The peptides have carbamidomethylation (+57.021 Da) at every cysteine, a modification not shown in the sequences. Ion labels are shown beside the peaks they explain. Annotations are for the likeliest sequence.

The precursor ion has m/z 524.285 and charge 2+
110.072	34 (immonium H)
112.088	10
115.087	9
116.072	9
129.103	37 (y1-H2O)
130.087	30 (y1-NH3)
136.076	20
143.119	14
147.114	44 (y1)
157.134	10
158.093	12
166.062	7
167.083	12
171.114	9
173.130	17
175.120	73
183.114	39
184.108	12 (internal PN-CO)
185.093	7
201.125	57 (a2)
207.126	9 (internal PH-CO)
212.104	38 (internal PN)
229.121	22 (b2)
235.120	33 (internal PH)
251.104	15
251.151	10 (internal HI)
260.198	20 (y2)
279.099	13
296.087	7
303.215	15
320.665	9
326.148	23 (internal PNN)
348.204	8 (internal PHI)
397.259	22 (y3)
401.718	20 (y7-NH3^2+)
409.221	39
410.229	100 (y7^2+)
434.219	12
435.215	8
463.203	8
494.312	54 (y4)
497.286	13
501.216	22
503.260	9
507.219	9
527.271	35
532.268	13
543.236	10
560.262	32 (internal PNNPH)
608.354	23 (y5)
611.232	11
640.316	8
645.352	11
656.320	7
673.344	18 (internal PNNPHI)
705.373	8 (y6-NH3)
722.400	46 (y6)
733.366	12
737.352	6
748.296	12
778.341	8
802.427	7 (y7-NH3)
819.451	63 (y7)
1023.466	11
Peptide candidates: {"LDPNNPHIK": 0.99}
PTMs: none
Elemental formula: C46H74N14O14
Calculated monoisotopic mass: 1046.5509 Da
Taxon: Candida albicans

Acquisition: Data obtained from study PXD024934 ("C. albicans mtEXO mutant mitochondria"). Source species: Candida albicans. Recorded for this sample: material: isolated mitochondria; extract: FASP trypsin digest. Digestion enzyme: trypsin. Instrument: LTQ Orbitrap Elite; fragmentation: HCD.